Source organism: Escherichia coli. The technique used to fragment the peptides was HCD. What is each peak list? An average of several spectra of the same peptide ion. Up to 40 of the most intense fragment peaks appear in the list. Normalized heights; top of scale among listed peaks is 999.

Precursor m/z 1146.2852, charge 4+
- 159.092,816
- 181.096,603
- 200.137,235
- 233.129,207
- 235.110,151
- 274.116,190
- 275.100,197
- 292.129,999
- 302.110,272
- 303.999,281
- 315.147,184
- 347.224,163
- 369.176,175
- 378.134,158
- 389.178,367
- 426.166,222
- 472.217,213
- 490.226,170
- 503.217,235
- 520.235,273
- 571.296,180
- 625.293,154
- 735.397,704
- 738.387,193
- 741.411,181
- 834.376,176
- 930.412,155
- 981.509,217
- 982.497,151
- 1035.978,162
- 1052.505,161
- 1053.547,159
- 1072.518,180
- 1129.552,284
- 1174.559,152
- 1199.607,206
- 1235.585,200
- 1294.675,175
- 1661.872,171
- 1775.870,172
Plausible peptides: {"YQLDWQLYDFDWGITYQYLGTRYDKDYSSYPYQTVK": 0.60}
Marked peaks: {"immonium W": 159.092, "b2-H2O": 274.116, "b2-NH3": 275.100, "b2": 292.129, "int. DW": 302.110, "int. WQ": 315.147, "y3": 347.224, "int. PYQ": 389.178, "int. YDF": 426.166, "int. DWGI": 472.217, "int. PYQT": 490.226, "b4-NH3": 503.217, "b4": 520.235, "y6": 735.397, "b6": 834.376, "b7-NH3": 930.412, "y17++": 1035.978, "y9": 1072.518, "y10": 1235.585}